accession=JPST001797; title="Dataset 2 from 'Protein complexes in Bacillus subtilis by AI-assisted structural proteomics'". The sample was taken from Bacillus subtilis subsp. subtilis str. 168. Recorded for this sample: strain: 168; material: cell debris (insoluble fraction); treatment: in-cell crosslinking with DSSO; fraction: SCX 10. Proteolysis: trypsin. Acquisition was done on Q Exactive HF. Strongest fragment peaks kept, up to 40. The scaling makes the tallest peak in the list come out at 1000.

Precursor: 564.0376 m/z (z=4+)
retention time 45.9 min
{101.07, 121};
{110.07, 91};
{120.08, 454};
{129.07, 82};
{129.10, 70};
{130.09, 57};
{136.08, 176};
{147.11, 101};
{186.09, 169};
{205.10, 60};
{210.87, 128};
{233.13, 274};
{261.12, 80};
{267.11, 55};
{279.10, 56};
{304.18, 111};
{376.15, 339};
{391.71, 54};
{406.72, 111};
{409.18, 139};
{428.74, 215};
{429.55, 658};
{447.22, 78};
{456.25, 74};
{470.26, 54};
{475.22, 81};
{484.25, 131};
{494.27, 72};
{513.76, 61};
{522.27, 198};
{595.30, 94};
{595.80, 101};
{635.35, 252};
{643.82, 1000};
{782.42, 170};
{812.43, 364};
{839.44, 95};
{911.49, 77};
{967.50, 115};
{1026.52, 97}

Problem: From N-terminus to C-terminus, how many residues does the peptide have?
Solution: 20 residues.

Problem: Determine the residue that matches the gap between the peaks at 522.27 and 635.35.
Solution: The observed gap, 113.08, agrees with the residue mass of leucine or isoleucine (L/I), 113.08.

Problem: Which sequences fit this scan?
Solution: {"AAEHILFGQPYDVPERPADK": 0.99}

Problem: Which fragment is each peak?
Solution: immonium Q 101.07, immonium H 110.07, immonium F 120.08, y1-H2O 129.10, y1-NH3 130.09, immonium Y 136.08, y1 147.11, int. GQ 186.09, b4 2+ 205.10, int. PY-CO 233.13, int. PY 261.12, int. EH 267.11, int. YD 279.10, int. PYD 376.15, b7 2+ 391.71, y7 2+ 406.72, b4 409.18, y11 3+ 429.55, y8 2+ 456.25, int. PYDV 475.22, b9 2+ 484.25, a5 494.27, y9 2+ 513.76, b5 522.27, y10 2+ 595.30, y10 2+ 13C 595.80, b6 635.35, y11 2+ 643.82, b7 782.42, y7 812.43, b8 839.44, y8 911.49, b9 967.50, y9 1026.52

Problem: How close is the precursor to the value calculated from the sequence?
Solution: Theoretical m/z = 564.0379, thus error = -0.6 ppm.

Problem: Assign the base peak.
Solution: mz=643.82; ion=y11 2+; description=the last 11 residues (PYDVPERPADK), charge 2+

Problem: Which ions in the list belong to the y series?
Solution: y1, y7, y8, y9, y10 and y11.